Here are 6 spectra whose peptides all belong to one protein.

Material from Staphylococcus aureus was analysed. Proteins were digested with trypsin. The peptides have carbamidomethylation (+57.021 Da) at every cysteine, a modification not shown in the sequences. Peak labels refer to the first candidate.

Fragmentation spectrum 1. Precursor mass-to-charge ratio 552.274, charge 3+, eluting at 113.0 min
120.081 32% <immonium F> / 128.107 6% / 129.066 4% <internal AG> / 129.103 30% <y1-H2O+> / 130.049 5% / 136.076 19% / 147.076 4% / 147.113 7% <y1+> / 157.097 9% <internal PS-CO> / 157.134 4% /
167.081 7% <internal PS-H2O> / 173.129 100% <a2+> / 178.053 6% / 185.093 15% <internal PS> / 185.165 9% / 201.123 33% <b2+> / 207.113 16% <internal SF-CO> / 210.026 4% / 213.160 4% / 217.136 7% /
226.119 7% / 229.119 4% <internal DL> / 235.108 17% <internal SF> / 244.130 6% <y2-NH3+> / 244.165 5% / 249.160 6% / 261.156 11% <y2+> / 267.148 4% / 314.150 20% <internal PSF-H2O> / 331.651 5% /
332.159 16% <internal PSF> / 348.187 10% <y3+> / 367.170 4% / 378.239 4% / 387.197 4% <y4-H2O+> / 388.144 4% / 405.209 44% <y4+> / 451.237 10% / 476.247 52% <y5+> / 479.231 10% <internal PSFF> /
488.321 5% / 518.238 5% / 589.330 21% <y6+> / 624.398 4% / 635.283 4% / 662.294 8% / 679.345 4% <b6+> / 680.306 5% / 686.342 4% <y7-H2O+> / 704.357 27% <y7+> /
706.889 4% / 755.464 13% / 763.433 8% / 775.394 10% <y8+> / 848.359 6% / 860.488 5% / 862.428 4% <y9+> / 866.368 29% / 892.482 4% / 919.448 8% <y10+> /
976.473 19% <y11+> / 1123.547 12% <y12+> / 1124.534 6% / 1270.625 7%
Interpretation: TVPSFFGGSADLAGSNK (confidence 99%)

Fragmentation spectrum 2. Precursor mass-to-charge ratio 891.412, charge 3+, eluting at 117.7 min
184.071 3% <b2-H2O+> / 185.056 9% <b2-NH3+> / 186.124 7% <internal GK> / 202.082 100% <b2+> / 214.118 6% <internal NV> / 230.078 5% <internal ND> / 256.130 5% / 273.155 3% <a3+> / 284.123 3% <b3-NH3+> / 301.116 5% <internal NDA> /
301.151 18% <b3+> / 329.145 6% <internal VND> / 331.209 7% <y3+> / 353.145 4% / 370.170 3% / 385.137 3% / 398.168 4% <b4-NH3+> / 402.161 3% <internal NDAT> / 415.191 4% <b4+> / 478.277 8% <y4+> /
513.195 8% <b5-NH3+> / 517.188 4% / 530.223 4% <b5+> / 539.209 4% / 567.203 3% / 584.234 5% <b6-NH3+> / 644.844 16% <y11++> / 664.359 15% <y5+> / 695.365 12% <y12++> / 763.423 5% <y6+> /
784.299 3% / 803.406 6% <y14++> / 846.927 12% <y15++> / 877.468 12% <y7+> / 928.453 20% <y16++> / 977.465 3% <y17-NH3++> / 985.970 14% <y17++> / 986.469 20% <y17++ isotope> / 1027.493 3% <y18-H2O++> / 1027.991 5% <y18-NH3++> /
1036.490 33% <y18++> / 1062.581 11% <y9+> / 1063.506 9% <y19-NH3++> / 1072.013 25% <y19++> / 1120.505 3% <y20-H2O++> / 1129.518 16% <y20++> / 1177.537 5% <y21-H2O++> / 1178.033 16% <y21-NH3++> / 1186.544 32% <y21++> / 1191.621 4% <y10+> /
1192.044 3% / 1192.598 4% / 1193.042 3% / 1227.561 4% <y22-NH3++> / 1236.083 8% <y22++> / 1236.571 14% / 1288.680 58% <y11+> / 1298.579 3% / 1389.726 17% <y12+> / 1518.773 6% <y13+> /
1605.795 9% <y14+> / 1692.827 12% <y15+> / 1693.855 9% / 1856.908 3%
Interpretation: SNVNDATDYSSETPEGKNVWFGVR (confidence 99%)

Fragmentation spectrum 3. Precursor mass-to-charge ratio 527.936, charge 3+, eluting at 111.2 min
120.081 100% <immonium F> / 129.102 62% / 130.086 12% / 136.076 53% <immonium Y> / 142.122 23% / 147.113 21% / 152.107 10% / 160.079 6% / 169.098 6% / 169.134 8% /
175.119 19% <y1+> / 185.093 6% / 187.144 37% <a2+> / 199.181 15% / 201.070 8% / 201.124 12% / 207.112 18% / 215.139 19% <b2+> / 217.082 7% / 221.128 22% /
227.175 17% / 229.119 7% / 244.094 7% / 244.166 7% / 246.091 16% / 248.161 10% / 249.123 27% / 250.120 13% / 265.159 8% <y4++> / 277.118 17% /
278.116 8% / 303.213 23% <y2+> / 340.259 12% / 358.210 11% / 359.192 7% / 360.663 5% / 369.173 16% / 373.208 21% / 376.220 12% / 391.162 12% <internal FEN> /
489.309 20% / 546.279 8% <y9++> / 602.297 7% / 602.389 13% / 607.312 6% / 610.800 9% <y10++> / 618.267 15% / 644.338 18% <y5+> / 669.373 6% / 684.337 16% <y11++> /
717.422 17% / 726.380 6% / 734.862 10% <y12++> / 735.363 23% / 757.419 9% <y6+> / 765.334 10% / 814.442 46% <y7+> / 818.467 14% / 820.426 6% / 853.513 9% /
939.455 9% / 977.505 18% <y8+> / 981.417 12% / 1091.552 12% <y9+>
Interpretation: LTFENYGLDPEKR (confidence 99%)
Apparently also in the isolation window: MDRQSFTDLIQTK/3 at m/z 528.27, with y1+ 147.113, y2+ 248.161, y3+ 376.220, y5+ 602.389, b5+ 618.267, b6+ 765.334, y7+ 818.467, b8+ 981.417

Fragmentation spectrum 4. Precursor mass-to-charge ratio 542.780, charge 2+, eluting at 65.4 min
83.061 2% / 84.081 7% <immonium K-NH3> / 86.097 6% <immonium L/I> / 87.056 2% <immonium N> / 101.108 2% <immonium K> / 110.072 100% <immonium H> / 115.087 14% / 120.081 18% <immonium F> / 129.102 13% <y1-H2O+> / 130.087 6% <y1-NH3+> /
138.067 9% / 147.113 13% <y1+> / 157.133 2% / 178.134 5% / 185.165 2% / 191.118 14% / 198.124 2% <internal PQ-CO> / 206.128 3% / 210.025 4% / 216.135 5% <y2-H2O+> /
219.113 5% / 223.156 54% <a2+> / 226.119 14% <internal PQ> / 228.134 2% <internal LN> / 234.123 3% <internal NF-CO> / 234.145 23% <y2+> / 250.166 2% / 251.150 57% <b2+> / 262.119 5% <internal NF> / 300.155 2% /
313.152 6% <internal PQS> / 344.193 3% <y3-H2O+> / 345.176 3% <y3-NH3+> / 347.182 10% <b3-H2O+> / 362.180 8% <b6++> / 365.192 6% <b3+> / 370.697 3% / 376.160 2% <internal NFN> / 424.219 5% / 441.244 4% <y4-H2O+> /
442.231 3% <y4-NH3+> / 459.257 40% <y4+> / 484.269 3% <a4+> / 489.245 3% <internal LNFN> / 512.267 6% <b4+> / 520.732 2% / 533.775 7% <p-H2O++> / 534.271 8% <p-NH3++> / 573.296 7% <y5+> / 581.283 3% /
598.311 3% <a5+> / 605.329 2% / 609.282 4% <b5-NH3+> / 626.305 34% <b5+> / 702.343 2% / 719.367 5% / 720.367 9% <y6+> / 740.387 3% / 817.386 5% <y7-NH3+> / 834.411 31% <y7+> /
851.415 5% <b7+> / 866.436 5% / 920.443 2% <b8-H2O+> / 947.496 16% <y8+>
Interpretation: HLNFNPQSK (confidence 99%)

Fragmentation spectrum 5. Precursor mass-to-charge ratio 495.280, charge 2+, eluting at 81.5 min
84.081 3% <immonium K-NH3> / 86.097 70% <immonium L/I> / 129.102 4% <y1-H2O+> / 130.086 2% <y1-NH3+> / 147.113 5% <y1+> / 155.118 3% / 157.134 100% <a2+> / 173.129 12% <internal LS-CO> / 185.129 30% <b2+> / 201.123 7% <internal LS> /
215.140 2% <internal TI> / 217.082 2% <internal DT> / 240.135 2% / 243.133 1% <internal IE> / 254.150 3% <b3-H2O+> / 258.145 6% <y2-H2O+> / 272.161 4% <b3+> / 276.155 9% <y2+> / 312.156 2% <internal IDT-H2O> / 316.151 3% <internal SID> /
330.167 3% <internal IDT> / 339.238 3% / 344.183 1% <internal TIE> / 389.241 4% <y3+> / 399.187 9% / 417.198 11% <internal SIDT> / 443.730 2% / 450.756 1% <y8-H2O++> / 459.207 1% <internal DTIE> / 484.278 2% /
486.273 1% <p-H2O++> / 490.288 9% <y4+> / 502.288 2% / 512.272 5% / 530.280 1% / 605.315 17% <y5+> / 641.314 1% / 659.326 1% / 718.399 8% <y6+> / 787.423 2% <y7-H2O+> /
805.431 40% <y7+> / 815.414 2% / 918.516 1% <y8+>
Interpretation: ALSIDTIEK (confidence 99%)

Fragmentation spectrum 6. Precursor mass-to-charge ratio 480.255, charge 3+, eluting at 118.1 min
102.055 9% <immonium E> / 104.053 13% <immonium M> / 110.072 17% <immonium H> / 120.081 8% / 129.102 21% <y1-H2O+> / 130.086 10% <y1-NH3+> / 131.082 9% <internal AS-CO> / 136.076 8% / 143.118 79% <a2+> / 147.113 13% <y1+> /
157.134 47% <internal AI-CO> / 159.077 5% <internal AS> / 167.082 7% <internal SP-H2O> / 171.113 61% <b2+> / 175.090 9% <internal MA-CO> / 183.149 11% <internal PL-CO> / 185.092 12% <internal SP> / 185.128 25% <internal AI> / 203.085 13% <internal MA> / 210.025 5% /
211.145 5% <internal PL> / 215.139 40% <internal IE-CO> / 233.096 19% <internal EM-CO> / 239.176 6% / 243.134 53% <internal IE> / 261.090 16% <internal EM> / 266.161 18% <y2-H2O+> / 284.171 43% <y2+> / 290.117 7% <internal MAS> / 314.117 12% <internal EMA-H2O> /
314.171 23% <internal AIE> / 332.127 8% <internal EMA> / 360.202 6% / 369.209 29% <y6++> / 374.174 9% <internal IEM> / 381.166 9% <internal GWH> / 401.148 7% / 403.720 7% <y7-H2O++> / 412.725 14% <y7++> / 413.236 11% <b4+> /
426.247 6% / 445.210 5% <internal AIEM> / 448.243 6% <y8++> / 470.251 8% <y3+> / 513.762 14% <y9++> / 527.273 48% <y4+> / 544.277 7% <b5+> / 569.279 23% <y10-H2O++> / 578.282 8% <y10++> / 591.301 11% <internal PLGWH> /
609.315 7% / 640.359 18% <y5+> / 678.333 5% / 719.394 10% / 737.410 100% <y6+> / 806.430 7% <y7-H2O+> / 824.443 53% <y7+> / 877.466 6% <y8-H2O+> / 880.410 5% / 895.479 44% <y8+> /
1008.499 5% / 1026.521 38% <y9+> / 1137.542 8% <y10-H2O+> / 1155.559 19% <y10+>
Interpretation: VAIEMASPLGWHK (confidence 99%)

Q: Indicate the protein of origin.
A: Transketolase (tkt, P66962).

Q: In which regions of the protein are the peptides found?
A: ALSIDTIEK (15-23), HLNFNPQSK (46-54), LTFENYGLDPEKR (272-284), TVPSFFGGSADLAGSNK (369-385), SNVNDATDYSSETPEGKNVWFGVR (386-409), VAIEMASPLGWHK (609-621).

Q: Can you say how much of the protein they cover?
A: 85 out of 662 residues (13%).